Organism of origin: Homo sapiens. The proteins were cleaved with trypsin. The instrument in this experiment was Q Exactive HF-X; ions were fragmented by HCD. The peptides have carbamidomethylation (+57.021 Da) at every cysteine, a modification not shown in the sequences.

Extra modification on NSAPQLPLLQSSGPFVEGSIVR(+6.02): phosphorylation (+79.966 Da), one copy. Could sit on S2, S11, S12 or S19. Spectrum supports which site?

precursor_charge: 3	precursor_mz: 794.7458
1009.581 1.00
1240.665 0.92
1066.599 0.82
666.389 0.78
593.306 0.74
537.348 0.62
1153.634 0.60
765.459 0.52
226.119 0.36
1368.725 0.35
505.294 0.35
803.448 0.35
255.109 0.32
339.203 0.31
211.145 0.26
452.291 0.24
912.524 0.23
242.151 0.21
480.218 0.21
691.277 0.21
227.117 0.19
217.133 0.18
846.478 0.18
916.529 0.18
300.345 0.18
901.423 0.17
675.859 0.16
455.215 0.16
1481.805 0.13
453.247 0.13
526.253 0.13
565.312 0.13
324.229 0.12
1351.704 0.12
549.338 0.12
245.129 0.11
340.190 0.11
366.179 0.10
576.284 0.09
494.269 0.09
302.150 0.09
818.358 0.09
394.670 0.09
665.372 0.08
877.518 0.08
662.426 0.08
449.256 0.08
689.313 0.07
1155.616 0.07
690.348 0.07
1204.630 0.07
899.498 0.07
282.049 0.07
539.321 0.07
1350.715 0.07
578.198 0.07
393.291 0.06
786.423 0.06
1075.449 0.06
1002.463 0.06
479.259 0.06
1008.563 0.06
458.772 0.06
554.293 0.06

The site turns out to be S2: NS(+79.97)APQLPLLQSSGPFVEGSIVR(+6.02). Ion(s) b6 at 691.277, y12 at 1240.665 and y13 at 1368.725: match for S2, no match for S11. The ion evidence from y11 at 1153.634, y12 at 1240.665 and y13 at 1368.725 matches a modified S2 and not a modification on S12. A fit to y9 at 1009.581, y10 at 1066.599 and y12 at 1240.665 is obtained with S2 and not with S19.

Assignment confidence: very high, 99%
Annotation: 211.145 (int(LP)), 217.133 (int(PF-CO)), 226.119 (int(PQ)), 242.151 (int(QL)), 245.129 (int(PF)), 255.109 (b3-H3PO4), 282.049 (b2), 302.150 (int(GPF)), 324.229 (int(LPL)), 339.203 (int(PQL)), 393.291 (y3), 452.291 (int(QLPL)), 480.218 (b5-H3PO4), 505.294 (y9 2+), 537.348 (y5), 539.321 (int(PLLQS)), 549.338 (int(PQLPL)), 578.198 (b5), 593.306 (b6-H3PO4), 662.426 (int(PQLPLL)), 666.389 (y6), 675.859 (y13-H2O 2+), 691.277 (b6), 765.459 (y7), 803.448 (b8-H3PO4), 846.478 (y16 2+), 901.423 (b8), 912.524 (y8), 916.529 (b9-H3PO4), 1009.581 (y9), 1066.599 (y10), 1153.634 (y11), 1240.665 (y12), 1350.715 (y13-H2O), 1351.704 (y13-NH3), 1368.725 (y13), 1481.805 (y14)